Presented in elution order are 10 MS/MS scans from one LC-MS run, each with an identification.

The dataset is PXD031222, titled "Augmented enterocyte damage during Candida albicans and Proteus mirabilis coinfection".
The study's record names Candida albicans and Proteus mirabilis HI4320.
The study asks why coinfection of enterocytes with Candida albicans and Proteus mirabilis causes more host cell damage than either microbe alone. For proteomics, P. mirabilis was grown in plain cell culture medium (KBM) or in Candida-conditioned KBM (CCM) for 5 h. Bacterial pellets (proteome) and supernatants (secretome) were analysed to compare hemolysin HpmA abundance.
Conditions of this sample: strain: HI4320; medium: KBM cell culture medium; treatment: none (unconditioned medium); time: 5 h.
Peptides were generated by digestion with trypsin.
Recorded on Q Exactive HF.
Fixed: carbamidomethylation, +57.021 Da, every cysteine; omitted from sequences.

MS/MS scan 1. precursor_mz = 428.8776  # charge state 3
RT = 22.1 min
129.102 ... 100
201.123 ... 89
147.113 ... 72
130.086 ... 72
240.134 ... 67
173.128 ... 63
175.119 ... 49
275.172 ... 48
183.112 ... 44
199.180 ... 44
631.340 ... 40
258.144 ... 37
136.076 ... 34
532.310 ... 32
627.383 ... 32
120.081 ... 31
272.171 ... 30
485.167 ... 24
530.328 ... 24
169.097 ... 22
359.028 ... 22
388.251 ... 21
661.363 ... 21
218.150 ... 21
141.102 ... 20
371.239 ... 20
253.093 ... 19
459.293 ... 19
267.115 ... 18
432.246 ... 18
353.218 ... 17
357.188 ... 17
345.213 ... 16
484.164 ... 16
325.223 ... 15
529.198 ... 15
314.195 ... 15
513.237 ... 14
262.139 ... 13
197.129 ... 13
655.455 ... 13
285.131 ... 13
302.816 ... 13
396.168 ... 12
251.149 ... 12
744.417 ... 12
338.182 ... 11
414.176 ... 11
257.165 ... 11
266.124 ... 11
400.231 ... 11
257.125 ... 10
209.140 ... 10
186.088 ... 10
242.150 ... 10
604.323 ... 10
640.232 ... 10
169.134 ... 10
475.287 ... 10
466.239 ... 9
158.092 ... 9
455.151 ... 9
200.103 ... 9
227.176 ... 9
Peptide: SDHDGQLGSLGAK - very strong
Species: Proteus mirabilis | Stretches of unproven order: S1-D4, G5-Q6
Matched peaks:
y1-H2O: 129.102
y1-NH3: 130.086
y1: 147.113
y2-NH3: 201.123
y2: 218.150
internal LGA: 242.150
y3-NH3: 258.144
y3: 275.172
y7-H2O++: 314.195
y4: 388.251
b4: 455.151
y5: 475.287
y6: 532.310
y7-H2O: 627.383
b6: 640.232

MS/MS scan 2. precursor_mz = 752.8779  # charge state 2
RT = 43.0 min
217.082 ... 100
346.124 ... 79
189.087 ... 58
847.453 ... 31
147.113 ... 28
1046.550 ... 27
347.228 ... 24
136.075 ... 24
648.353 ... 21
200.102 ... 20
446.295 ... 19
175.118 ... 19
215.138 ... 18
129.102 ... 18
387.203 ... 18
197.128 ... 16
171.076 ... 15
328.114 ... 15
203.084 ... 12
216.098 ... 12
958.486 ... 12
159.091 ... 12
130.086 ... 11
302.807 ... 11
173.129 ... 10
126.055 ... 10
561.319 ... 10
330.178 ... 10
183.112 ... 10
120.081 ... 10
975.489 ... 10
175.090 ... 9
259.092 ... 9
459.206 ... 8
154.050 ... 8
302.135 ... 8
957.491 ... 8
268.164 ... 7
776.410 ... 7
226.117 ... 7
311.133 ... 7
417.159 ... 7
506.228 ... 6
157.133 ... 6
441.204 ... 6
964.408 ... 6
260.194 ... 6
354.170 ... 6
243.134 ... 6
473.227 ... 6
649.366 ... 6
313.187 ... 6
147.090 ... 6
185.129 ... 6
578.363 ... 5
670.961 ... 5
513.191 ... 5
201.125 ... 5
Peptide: SEEIAQAQSDVSLK - very strong
Species: Proteus mirabilis | Stretches of unproven order: S1-E2, A5-Q6
Matched peaks:
y1-H2O: 129.102
y1-NH3: 130.086
y1: 147.113
internal IA-CO: 157.133
internal SL-CO: 173.129
internal SL-H2O: 183.112
internal IA: 185.129
a2: 189.087
internal AQ: 200.102
internal SL: 201.125
internal EI-CO: 215.138
internal QS: 216.098
b2: 217.082
internal EI: 243.134
internal EE: 259.092
y2: 260.194
internal SDV: 302.135
internal IAQ: 313.187
b3-H2O: 328.114
b3: 346.124
y3: 347.228
b4-H2O: 441.204
y4: 446.295
b4: 459.206
y5: 561.319
y6: 648.353
y7: 776.410
y8: 847.453
y9-H2O: 957.491
y9-NH3: 958.486
y10: 1046.550

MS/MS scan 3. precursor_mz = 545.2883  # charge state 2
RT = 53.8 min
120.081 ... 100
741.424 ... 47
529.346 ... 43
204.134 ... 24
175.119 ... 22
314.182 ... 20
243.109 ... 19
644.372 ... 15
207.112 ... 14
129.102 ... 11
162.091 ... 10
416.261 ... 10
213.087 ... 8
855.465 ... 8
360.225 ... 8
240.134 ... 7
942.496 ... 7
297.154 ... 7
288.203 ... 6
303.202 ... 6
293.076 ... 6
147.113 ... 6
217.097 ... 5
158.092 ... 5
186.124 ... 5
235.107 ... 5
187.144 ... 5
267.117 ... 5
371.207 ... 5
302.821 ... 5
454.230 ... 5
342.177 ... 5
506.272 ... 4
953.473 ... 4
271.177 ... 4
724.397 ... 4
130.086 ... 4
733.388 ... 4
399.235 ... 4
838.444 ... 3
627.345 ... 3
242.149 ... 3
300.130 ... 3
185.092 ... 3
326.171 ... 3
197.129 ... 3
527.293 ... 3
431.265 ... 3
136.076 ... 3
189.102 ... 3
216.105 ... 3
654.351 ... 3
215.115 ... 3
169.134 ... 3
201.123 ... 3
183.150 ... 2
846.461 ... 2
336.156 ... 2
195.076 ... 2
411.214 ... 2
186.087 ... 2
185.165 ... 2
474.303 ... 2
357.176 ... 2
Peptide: FSNPDIQLR - very strong
Species: Proteus mirabilis | Stretches of unproven order: none
Matched peaks:
imm. F: 120.081
y1-NH3: 158.092
y1: 175.119
internal PD-CO: 185.092
a2: 207.112
internal PD: 213.087
b2-H2O: 217.097
b2: 235.107
internal IQ: 242.149
y2-NH3: 271.177
y2: 288.203
internal PDI: 326.171
internal DIQ: 357.176
y3-NH3: 399.235
y3: 416.261
internal PDIQ: 454.230
y4: 529.346
y5-NH3: 627.345
y5: 644.372
y6-NH3: 724.397
y6: 741.424
y7-NH3: 838.444
y7: 855.465
y8: 942.496

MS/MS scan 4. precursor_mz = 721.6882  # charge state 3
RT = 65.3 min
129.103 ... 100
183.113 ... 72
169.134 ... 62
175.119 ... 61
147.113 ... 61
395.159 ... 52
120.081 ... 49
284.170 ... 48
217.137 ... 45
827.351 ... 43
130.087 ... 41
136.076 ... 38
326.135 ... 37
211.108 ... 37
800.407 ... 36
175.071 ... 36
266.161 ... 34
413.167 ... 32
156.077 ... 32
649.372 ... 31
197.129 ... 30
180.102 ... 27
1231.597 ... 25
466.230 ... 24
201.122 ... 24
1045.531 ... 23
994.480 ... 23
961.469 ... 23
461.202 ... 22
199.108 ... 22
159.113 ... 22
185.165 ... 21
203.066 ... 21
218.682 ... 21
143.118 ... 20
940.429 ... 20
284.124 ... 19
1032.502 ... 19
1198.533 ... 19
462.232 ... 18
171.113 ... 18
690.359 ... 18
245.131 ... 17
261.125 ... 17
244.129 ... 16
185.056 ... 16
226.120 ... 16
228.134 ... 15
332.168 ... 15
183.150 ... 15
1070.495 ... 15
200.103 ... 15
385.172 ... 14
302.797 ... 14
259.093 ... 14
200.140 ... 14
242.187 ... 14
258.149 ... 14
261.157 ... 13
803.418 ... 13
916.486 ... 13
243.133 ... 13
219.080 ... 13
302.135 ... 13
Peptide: [Gln->pyro-Glu]-QVDSVDSLKDVGHGVQMTHK - strong
Species: Proteus mirabilis | Stretches of unproven order: Q1-V2, V5-D10, G12-H13, G14-T18
Matched peaks:
y1-H2O: 129.103
y1-NH3: 130.087
y1: 147.113
a2: 183.113
b2: 211.108
y2-H2O: 266.161
internal VDS-H2O: 284.124
y2: 284.170
internal VDS: 302.135
b3: 326.135
a4: 385.172
b4-H2O: 395.159
b4: 413.167
y7: 800.407
b18++: 940.429
y9: 994.480
b10: 1070.495

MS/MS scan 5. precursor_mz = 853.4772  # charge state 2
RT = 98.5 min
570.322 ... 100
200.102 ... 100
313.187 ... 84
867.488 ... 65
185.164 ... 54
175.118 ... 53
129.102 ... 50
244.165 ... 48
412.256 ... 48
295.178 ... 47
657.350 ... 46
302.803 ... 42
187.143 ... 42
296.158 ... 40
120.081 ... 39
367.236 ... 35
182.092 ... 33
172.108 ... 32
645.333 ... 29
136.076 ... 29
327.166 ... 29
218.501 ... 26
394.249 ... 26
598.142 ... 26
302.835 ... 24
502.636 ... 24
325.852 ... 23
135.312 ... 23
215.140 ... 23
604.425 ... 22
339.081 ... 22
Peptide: QAIVLEANPLSPTGAPK - strong
Species: Proteus mirabilis | Stretches of unproven order: Q1-A2, L5-N8, P9-L10, P12-A15, P16-K17
Matched peaks:
y1-H2O: 129.102
a2: 172.108
b2-H2O: 182.092
b2: 200.102
y2: 244.165
b3-H2O: 295.178
b3-NH3: 296.158
b3: 313.187
internal PTGA: 327.166
b4-H2O: 394.249
b4: 412.256
y6: 570.322
y7: 657.350
y9: 867.488

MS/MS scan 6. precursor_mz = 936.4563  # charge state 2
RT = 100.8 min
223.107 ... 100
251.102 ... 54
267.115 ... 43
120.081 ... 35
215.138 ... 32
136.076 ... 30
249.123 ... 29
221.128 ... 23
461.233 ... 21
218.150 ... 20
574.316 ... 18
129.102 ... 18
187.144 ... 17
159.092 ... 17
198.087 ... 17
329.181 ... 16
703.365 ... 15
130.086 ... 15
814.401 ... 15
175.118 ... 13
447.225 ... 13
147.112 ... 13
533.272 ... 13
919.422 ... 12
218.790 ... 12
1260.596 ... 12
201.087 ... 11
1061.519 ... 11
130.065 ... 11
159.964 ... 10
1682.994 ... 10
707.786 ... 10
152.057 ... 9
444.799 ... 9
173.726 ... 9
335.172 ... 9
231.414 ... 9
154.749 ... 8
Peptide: SYITFEATQQELDQAK - strong
Species: Proteus mirabilis | Stretches of unproven order: S1-Y2, I3-F5, E6-Q10, D13-Q14
Matched peaks:
imm. F: 120.081
y1-H2O: 129.102
y1-NH3: 130.086
imm. Y: 136.076
y1: 147.112
internal IT-CO: 187.144
internal EA: 201.087
internal IT: 215.138
y2: 218.150
internal TF-CO: 221.128
a2: 223.107
internal TF: 249.123
b2: 251.102
y3-NH3: 329.181
b4-H2O: 447.225
y4: 461.233
y5: 574.316
y6: 703.365
y7-NH3: 814.401
y11: 1260.596

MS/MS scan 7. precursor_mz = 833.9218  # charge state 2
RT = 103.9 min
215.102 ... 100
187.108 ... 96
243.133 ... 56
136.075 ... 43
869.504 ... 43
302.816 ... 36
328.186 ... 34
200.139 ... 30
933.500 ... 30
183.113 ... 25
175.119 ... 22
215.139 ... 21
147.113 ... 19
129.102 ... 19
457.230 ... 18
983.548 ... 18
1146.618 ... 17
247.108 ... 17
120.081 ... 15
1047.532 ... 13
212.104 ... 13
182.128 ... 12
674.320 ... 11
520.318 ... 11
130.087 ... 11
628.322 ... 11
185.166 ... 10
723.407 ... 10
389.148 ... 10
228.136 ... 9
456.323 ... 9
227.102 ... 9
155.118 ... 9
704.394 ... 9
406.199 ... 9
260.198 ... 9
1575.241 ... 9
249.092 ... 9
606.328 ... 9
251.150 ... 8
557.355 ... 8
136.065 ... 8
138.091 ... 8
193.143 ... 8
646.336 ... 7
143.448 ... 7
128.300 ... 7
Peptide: DVLEYNPNTTM[Oxidation]IIK - very strong
Species: Proteus mirabilis | Stretches of unproven order: D1-V2, P7-T10, M11-I12
Matched peaks:
y1-H2O: 129.102
y1-NH3: 130.087
imm. Y: 136.075
y1: 147.113
a2: 187.108
internal NP: 212.104
b2: 215.102
internal LE-CO: 215.139
internal LE: 243.133
internal TM[Oxidation]: 249.092
y2: 260.198
b3: 328.186
internal LEY: 406.199
b4: 457.230
y4: 520.318
internal PNTTM[Oxidation]I: 674.320
y6-H2O: 704.394
y8-CH4SO: 869.504
y8: 933.500
y9-CH4SO: 983.548
y9: 1047.532
y10-CH4SO: 1146.618

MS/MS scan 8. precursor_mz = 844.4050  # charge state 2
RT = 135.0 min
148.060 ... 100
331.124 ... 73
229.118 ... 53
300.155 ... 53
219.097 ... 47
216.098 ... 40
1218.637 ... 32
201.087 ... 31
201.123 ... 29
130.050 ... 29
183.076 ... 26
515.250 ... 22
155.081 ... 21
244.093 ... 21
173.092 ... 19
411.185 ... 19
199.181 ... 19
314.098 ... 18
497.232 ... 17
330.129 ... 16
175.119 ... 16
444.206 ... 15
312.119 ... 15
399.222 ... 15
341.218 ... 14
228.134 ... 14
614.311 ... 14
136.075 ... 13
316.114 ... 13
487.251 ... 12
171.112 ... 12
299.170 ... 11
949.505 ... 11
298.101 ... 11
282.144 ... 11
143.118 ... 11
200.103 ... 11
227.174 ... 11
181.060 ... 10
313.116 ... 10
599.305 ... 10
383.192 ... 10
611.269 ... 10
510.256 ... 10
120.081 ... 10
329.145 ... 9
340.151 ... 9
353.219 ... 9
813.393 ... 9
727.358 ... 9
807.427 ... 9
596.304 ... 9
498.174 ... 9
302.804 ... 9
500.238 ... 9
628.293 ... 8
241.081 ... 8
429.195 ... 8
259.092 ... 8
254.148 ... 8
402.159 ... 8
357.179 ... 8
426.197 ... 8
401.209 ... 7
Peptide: SQDLAVQAEEGLVEAE - strong
Species: Proteus mirabilis | Stretches of unproven order: S1-Q2, Q7-E14
Matched peaks:
y1-H2O: 130.050
internal AV-CO: 143.118
y1: 148.060
internal AV: 171.112
internal QA: 200.103
y2-H2O: 201.087
internal DL-CO: 201.123
b2: 216.098
y2: 219.097
internal VQ: 228.134
internal DL: 229.118
internal EE-H2O: 241.081
internal QD: 244.093
internal EE: 259.092
internal EEG-H2O: 298.101
internal AVQ: 299.170
internal DLA: 300.155
b3-H2O: 313.116
b3-NH3: 314.098
internal EEG: 316.114
internal QAE: 329.145
y3-H2O: 330.129
b3: 331.124
internal QDL: 357.179
internal DLAV: 399.222
b4-H2O: 426.197
y4-H2O: 429.195
b4: 444.206
a5: 487.251
b5-H2O: 497.232
b5: 515.250
b6-H2O: 596.304
y6-H2O: 599.305
b6: 614.311

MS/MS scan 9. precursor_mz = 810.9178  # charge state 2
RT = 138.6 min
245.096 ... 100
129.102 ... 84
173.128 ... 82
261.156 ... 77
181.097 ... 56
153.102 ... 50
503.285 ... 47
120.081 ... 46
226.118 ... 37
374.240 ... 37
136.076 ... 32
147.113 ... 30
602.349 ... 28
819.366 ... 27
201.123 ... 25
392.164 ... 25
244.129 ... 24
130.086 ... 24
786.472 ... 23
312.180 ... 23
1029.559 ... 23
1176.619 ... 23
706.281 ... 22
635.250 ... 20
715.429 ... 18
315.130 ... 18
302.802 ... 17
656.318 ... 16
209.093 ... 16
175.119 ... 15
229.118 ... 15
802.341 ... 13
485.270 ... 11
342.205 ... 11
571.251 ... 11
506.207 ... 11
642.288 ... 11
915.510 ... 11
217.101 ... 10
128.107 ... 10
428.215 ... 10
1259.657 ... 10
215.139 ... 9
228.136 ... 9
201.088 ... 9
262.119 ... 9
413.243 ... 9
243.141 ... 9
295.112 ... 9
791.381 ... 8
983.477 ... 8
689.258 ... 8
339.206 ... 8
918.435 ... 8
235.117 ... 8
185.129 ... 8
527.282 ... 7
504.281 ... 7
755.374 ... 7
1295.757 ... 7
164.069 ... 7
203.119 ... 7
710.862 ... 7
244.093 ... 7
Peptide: TVPM[Oxidation]FNEALVELNK - very strong
Species: Proteus mirabilis | Stretches of unproven order: T1-V2, P3-M4
Matched peaks:
imm. F: 120.081
y1-H2O: 129.102
y1-NH3: 130.086
y1: 147.113
a2: 173.128
b2: 201.123
y2-NH3: 244.129
y2: 261.156
internal NEA: 315.130
internal LVE: 342.205
y3: 374.240
internal PM[Oxidation]F: 392.164
internal NEAL: 428.215
y4-H2O: 485.270
y4: 503.285
internal PM[Oxidation]FN: 506.207
y5: 602.349
internal PM[Oxidation]FNE: 635.250
internal PM[Oxidation]FNEA: 706.281
y12++: 710.862
y6: 715.429
y7: 786.472
y8: 915.510
y9: 1029.559
y10: 1176.619
y11-CH4SO: 1259.657

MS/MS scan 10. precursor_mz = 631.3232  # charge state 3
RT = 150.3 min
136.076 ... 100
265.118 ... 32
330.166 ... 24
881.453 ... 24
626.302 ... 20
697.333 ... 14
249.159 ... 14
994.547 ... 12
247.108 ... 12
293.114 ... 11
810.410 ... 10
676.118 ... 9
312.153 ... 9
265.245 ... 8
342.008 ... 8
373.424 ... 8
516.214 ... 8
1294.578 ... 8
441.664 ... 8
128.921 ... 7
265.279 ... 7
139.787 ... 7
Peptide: EYYITDIIALAHQEGR - strong
Species: Proteus mirabilis | Stretches of unproven order: E1-Y2, Y3-I7, H12-R16
Matched peaks:
imm. Y: 136.076
a2: 265.118
b2: 293.114
internal ITD-H2O: 312.153
internal ITD: 330.166
y5: 626.302
y6: 697.333
y7: 810.410
y8: 881.453
y9: 994.547